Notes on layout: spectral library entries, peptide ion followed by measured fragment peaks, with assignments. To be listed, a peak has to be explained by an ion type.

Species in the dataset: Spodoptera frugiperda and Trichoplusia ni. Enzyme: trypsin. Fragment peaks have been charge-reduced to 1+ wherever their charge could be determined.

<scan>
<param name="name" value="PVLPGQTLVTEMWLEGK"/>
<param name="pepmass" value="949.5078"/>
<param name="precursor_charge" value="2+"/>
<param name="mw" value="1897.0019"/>
<ions>
  <Peak mz="129.103" intensity="30" assignment="y1-H2O"/>
  <Peak mz="159.092" intensity="85" assignment="W immonium"/>
  <Peak mz="169.134" intensity="508" assignment="a2"/>
  <Peak mz="197.129" intensity="916" assignment="b2"/>
  <Peak mz="204.134" intensity="123" assignment="y2"/>
  <Peak mz="283.141" intensity="208" assignment="internal PGQ"/>
  <Peak mz="310.212" intensity="182" assignment="b3"/>
  <Peak mz="315.167" intensity="45" assignment="y3-H2O"/>
  <Peak mz="333.178" intensity="101" assignment="y3"/>
  <Peak mz="384.188" intensity="40" assignment="internal PGQT"/>
  <Peak mz="446.265" intensity="119" assignment="y4"/>
  <Peak mz="497.275" intensity="151" assignment="internal PGQTL"/>
  <Peak mz="596.346" intensity="51" assignment="internal PGQTLV"/>
  <Peak mz="632.345" intensity="104" assignment="y5"/>
  <Peak mz="763.384" intensity="100" assignment="y6"/>
  <Peak mz="785.899" intensity="37" assignment="y14-H2O^2"/>
  <Peak mz="786.407" intensity="46" assignment="y14-NH3^2"/>
  <Peak mz="851.446" intensity="113" assignment="y15^2"/>
  <Peak mz="892.412" intensity="51" assignment="y7"/>
  <Peak mz="993.474" intensity="374" assignment="y8"/>
  <Peak mz="1092.542" intensity="247" assignment="y9"/>
  <Peak mz="1205.631" intensity="135" assignment="y10"/>
  <Peak mz="1306.673" intensity="121" assignment="y11"/>
  <Peak mz="1491.759" intensity="47" assignment="y13"/>
  <Peak mz="1571.792" intensity="30" assignment="y14-NH3"/>
  <Peak mz="1588.803" intensity="1000" assignment="y14"/>
</ions>
</scan>
Probability: 99%

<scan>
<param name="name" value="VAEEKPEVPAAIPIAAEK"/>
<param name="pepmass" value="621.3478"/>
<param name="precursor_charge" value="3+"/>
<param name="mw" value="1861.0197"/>
<ions>
  <Peak mz="129.102" intensity="115" assignment="y1-H2O"/>
  <Peak mz="130.087" intensity="22" assignment="y1-NH3"/>
  <Peak mz="141.102" intensity="21" assignment="internal PA-CO"/>
  <Peak mz="143.118" intensity="35" assignment="a2"/>
  <Peak mz="147.113" intensity="36" assignment="y1"/>
  <Peak mz="169.097" intensity="72" assignment="internal PA"/>
  <Peak mz="171.113" intensity="66" assignment="b2"/>
  <Peak mz="183.150" intensity="39" assignment="internal IP-CO"/>
  <Peak mz="201.089" intensity="33" assignment="internal AE"/>
  <Peak mz="211.144" intensity="25" assignment="internal IP"/>
  <Peak mz="227.102" intensity="28" assignment="internal PE"/>
  <Peak mz="240.134" intensity="185" assignment="internal PAA"/>
  <Peak mz="282.182" intensity="43" assignment="internal AIP"/>
  <Peak mz="326.172" intensity="67" assignment="internal PEV"/>
  <Peak mz="347.194" intensity="28" assignment="y3"/>
  <Peak mz="353.221" intensity="82" assignment="internal PAAI"/>
  <Peak mz="418.229" intensity="109" assignment="y4"/>
  <Peak mz="482.263" intensity="43" assignment="internal PIAAE"/>
  <Peak mz="490.794" intensity="92" assignment="y10^2"/>
  <Peak mz="491.295" intensity="99" assignment="y10^2 isotope"/>
  <Peak mz="531.314" intensity="33" assignment="y5"/>
  <Peak mz="628.367" intensity="1000" assignment="y6"/>
  <Peak mz="741.445" intensity="71" assignment="y7"/>
  <Peak mz="783.387" intensity="29" assignment="b7"/>
  <Peak mz="812.492" intensity="127" assignment="y8"/>
  <Peak mz="882.469" intensity="145" assignment="b8"/>
  <Peak mz="980.578" intensity="182" assignment="y10"/>
  <Peak mz="1050.551" intensity="60" assignment="b10"/>
  <Peak mz="1121.573" intensity="77" assignment="b11"/>
</ions>
</scan>
Probability: 99%

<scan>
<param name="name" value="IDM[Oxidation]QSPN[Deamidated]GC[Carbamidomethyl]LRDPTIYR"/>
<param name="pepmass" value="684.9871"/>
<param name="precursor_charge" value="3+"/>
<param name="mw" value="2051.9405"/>
<ions>
  <Peak mz="175.118" intensity="33" assignment="y1"/>
  <Peak mz="201.123" intensity="24" assignment="a2"/>
  <Peak mz="229.118" intensity="34" assignment="b2"/>
  <Peak mz="263.070" intensity="83" assignment="internal DM[Oxidation]"/>
  <Peak mz="276.102" intensity="37" assignment="internal M[Oxidation]Q"/>
  <Peak mz="376.155" intensity="26" assignment="b3"/>
  <Peak mz="649.367" intensity="402" assignment="y5"/>
  <Peak mz="775.372" intensity="183" assignment="y13^2"/>
  <Peak mz="839.400" intensity="169" assignment="y14^2"/>
  <Peak mz="970.434" intensity="67" assignment="y16^2"/>
  <Peak mz="1250.633" intensity="557" assignment="y10"/>
  <Peak mz="1365.663" intensity="383" assignment="y11"/>
  <Peak mz="1462.711" intensity="1000" assignment="y12"/>
  <Peak mz="1660.788" intensity="233" assignment="y14-NH3"/>
  <Peak mz="1875.875" intensity="143" assignment="y16-CH4SO"/>
</ions>
</scan>
Probability: 98%

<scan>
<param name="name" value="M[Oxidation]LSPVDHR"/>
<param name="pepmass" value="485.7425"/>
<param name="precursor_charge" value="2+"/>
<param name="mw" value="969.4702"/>
<ions>
  <Peak mz="175.120" intensity="289" assignment="y1"/>
  <Peak mz="233.132" intensity="410" assignment="a2"/>
  <Peak mz="261.128" intensity="304" assignment="b2"/>
  <Peak mz="312.178" intensity="1000" assignment="y2"/>
  <Peak mz="623.321" intensity="439" assignment="y5"/>
  <Peak mz="710.352" intensity="656" assignment="y6"/>
</ions>
</scan>
Probability: 99%

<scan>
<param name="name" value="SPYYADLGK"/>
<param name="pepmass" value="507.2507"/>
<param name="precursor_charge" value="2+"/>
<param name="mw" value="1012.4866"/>
<ions>
  <Peak mz="129.103" intensity="75" assignment="y1-H2O"/>
  <Peak mz="130.087" intensity="37" assignment="y1-NH3"/>
  <Peak mz="136.076" intensity="407" assignment="Y immonium"/>
  <Peak mz="147.113" intensity="81" assignment="y1"/>
  <Peak mz="157.097" intensity="462" assignment="a2"/>
  <Peak mz="185.092" intensity="296" assignment="b2"/>
  <Peak mz="186.124" intensity="49" assignment="y2-H2O"/>
  <Peak mz="201.124" intensity="36" assignment="internal DL-CO"/>
  <Peak mz="204.135" intensity="218" assignment="y2"/>
  <Peak mz="229.119" intensity="13" assignment="internal DL"/>
  <Peak mz="233.129" intensity="221" assignment="internal PY-CO"/>
  <Peak mz="235.106" intensity="14" assignment="internal YA"/>
  <Peak mz="261.124" intensity="135" assignment="internal PY"/>
  <Peak mz="299.141" intensity="143" assignment="internal YY-CO"/>
  <Peak mz="317.219" intensity="373" assignment="y3"/>
  <Peak mz="327.134" intensity="75" assignment="internal YY"/>
  <Peak mz="330.145" intensity="67" assignment="b3-H2O"/>
  <Peak mz="348.156" intensity="122" assignment="b3"/>
  <Peak mz="350.135" intensity="167" assignment="internal YAD"/>
  <Peak mz="357.177" intensity="14" assignment="internal ADLG"/>
  <Peak mz="398.171" intensity="18" assignment="internal YYA"/>
  <Peak mz="414.234" intensity="12" assignment="y4-H2O"/>
  <Peak mz="424.188" intensity="44" assignment="internal PYY"/>
  <Peak mz="432.246" intensity="161" assignment="y4"/>
  <Peak mz="463.219" intensity="40" assignment="internal YADL"/>
  <Peak mz="483.225" intensity="34" assignment="a4"/>
  <Peak mz="485.274" intensity="14" assignment="y5-H2O"/>
  <Peak mz="495.227" intensity="16" assignment="internal PYYA"/>
  <Peak mz="503.283" intensity="420" assignment="y5"/>
  <Peak mz="511.219" intensity="25" assignment="b4"/>
  <Peak mz="513.199" intensity="99" assignment="internal YYAD"/>
  <Peak mz="564.244" intensity="13" assignment="b5-H2O"/>
  <Peak mz="582.260" intensity="13" assignment="b5"/>
  <Peak mz="610.252" intensity="96" assignment="internal PYYAD"/>
  <Peak mz="648.336" intensity="19" assignment="y6-H2O"/>
  <Peak mz="666.347" intensity="897" assignment="y6"/>
  <Peak mz="679.275" intensity="16" assignment="b6-H2O"/>
  <Peak mz="697.285" intensity="41" assignment="b6"/>
  <Peak mz="811.400" intensity="26" assignment="y7-H2O"/>
  <Peak mz="829.410" intensity="1000" assignment="y7"/>
  <Peak mz="926.463" intensity="619" assignment="y8"/>
  <Peak mz="1013.493" intensity="52" assignment="precursor"/>
</ions>
</scan>
Probability: 99%